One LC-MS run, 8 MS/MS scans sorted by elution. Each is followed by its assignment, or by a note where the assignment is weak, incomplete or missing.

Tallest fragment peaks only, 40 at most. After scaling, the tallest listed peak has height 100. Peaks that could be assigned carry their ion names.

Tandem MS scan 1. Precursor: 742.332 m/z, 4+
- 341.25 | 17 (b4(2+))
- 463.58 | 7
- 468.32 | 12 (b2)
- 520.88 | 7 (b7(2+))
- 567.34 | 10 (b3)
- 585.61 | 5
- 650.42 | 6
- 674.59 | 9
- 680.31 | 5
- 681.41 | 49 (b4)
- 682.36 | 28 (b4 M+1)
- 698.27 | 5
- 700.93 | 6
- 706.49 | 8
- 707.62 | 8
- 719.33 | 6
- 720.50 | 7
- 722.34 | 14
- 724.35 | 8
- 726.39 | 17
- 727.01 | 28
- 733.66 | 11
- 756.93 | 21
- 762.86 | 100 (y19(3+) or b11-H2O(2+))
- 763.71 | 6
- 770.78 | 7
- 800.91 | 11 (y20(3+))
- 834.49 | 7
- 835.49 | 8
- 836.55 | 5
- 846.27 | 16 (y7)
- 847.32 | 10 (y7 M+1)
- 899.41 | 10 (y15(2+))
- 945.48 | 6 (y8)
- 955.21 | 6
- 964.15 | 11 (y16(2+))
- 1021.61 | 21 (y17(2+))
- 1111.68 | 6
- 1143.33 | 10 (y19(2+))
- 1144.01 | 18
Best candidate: [TMT6plex]-THVNPM[Oxidation]DEEEN[Deamidated]EVNHVNGEQENR
Estimated probability: 0.35
Not ruled out: [TMT6plex]-THVNPM[Oxidation]DEEENEVN[Deamidated]HVNGEQENR 0.25; [TMT6plex]-THVN[Deamidated]PM[Oxidation]DEEENEVNHVNGEQENR 0.10; [TMT6plex]-THVNPM[Oxidation]DEEENEVNHVN[Deamidated]GEQENR 0.05
The doubt is over which residue is modified.
Neutral mass: 2965.299 Da

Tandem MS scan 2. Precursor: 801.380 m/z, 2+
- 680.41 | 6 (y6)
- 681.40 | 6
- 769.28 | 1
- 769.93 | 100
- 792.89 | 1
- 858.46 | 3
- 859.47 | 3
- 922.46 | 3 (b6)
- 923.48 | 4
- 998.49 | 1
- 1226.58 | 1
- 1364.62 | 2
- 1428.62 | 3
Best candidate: [TMT6plex]-M[Oxidation]VEMADGYAVDR
Estimated probability: 0.35
Not ruled out: [TMT6plex]-MVEM[Oxidation]ADGYAVDR 0.20
The doubt is over which residue is modified.
Neutral mass: 1600.745 Da

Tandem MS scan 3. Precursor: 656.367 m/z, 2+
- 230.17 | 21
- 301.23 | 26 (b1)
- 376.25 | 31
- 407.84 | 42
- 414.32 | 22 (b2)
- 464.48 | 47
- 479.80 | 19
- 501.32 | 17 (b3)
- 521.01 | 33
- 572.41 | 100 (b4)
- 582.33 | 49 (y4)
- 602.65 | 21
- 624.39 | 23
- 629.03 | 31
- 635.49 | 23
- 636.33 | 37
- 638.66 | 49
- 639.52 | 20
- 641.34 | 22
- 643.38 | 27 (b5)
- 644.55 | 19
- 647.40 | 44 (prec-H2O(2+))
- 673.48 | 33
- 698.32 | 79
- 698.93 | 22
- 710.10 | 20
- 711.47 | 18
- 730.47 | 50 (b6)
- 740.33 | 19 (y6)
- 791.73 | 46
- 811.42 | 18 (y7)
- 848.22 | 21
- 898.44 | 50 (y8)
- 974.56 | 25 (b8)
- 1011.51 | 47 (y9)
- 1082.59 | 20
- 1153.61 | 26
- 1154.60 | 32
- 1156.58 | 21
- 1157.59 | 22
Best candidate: [TMT6plex]-ALSAASPFYR
Estimated probability: 0.99
Calculated mass: 1310.7186 Da
Source protein: Glutamate--cysteine ligase catalytic subunit (GCLC, P48506)
Neutral mass: 1310.719 Da
Order not shown by the fragments: P7-F8, Y9-R10

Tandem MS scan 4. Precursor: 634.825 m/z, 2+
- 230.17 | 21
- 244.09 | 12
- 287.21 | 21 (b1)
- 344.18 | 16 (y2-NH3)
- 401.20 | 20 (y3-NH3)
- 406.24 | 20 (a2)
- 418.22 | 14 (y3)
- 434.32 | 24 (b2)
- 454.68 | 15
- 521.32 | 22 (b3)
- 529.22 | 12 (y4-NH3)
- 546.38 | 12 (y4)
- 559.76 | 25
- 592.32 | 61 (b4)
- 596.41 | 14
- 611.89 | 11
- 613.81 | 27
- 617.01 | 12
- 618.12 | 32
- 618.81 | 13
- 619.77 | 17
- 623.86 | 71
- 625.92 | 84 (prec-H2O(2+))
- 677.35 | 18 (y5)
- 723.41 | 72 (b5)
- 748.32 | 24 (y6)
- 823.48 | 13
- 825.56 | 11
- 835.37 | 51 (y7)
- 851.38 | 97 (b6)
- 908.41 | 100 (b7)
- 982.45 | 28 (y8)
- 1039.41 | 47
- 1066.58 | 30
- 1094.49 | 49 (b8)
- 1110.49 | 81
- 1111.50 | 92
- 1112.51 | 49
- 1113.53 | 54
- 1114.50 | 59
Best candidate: [TMT6plex]-GFSAMQGWR
Estimated probability: 0.99
Calculated mass: 1267.6335 Da
Source protein: Protein phosphatase 1G (PPM1G, O15355)
Neutral mass: 1267.635 Da
Order not shown by the fragments: none

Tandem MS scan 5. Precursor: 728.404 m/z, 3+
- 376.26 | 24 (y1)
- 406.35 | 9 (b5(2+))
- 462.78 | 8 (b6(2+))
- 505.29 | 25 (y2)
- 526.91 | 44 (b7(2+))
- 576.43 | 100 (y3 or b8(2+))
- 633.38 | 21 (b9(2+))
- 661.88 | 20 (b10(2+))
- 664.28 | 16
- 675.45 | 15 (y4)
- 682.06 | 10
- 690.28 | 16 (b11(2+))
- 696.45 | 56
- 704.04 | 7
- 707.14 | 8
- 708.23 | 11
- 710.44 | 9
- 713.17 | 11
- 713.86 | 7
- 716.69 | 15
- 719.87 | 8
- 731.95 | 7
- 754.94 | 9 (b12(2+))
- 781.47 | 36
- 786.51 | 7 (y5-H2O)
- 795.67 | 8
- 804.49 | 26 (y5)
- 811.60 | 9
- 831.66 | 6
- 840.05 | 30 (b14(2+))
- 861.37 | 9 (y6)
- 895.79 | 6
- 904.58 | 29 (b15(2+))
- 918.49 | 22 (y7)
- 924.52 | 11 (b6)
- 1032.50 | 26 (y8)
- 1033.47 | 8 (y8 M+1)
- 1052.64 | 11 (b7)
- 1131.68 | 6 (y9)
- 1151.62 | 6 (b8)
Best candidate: [TMT6plex]-AHLMEIQVNGGT[Formyl]VAEK[TMT6plex]
Estimated probability: 0.90
Calculated mass: 2182.1822 Da
Source protein: Large ribosomal subunit protein uL3 (RPL3, P39023)
Neutral mass: 2182.190 Da
Order not shown by the fragments: A1-E5, V13-A14

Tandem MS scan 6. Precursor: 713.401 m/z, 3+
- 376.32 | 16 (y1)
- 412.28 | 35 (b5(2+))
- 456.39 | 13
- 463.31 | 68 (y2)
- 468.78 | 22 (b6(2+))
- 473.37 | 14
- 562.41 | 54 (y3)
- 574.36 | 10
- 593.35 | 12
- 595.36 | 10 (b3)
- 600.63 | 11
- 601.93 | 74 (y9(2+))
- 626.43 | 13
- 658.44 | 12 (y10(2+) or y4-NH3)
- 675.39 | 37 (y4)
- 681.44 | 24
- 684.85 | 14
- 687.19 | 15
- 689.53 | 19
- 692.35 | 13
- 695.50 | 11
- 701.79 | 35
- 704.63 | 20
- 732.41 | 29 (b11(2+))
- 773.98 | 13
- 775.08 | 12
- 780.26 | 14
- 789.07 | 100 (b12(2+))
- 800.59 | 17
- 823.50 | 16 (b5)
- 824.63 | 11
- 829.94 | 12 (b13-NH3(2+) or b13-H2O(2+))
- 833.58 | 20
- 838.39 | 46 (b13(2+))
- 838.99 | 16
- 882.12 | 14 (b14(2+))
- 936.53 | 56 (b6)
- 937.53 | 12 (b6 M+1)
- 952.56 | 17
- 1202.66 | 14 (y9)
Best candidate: [TMT6plex]-DIHLDLPSNNN[Deamidated]LVSK[TMT6plex]
Estimated probability: 0.85
Not ruled out: [TMT6plex]-DIHLDLPSNN[Deamidated]NLVSK[TMT6plex] 0.05; [TMT6plex]-DIHLDLPSN[Deamidated]NNLVSK[TMT6plex] 0.05
The doubt is over which residue is modified.
Calculated mass: 2137.1785 Da
Source protein: Protein SON (SON, P18583)
Neutral mass: 2137.181 Da
Order not shown by the fragments: D1-H3, L4-D5, P7-N11

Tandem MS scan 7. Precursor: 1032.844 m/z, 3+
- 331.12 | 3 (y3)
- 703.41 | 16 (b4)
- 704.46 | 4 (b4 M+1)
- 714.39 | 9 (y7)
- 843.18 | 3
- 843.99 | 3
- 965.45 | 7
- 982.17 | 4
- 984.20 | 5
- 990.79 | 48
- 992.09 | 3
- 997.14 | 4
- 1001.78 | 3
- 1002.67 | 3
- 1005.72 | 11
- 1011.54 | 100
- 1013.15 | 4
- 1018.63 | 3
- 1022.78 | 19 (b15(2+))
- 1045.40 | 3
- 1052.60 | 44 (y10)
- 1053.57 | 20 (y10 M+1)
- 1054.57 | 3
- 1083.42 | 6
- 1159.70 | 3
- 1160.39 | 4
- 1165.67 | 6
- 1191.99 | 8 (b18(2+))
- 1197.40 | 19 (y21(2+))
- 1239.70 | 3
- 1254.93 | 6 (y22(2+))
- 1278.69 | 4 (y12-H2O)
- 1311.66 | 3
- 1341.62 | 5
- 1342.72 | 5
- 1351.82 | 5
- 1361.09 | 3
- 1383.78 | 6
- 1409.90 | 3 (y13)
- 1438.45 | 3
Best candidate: [TMT6plex]-NMLDGYRPSM[Oxidation]LYIEDPLQPGNDVGR at M+1
Estimated probability: 0.85
Calculated mass: 3094.5055 Da
Source protein: Terminal nucleotidyltransferase 4B (TENT4B, Q8NDF8)
Neutral mass: 3095.510 Da (M+1 peak)
Order not shown by the fragments: N1-L3, G5-Y12, I13-D15, P16-Q18, P19-D22, V23-R25

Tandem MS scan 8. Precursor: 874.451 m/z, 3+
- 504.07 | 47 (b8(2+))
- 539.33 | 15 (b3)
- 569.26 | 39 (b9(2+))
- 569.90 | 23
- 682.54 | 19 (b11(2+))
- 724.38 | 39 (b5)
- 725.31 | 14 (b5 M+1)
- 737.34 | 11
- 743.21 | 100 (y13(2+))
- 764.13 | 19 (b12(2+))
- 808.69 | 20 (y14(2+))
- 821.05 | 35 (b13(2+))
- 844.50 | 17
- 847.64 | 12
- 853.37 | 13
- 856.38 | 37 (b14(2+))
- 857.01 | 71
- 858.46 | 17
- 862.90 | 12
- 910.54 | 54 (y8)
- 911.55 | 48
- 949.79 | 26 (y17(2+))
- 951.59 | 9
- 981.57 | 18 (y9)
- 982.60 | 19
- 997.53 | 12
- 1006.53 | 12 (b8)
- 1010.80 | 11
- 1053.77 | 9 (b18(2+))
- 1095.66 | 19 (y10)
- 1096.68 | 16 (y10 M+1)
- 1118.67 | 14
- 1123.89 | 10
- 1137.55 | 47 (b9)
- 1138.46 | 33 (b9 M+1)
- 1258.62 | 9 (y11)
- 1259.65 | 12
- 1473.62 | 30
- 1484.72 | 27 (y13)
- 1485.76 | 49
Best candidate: [TMT6plex]-HGN[Deamidated]GQPANMPEYNAPALLELVR
Estimated probability: 0.70
Not ruled out: [TMT6plex]-HGNGQPAN[Deamidated]MPEYNAPALLELVR 0.15
The doubt is over which residue is modified.
Source protein: Angiomotin-like protein 1 (AMOTL1, Q8IY63)
Neutral mass: 2620.331 Da

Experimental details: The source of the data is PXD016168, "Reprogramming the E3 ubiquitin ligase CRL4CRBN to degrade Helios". The biological source of the sample is Homo sapiens. Sample details: run type: fraction series; strain: Jurkat; material: cells; health: T-cell acute lymphoblastic leukemia cell line; time: 4 hours; tmt channels: vehicle (DMSO) x3, ALV1 1 µM, ALV2 1 µM; fraction: 3. The enzyme used for digestion was trypsin. MS instrument: Orbitrap Fusion Lumos | fragmentation: CID. Fragments were measured at unit resolution, so match them within 0.5 m/z.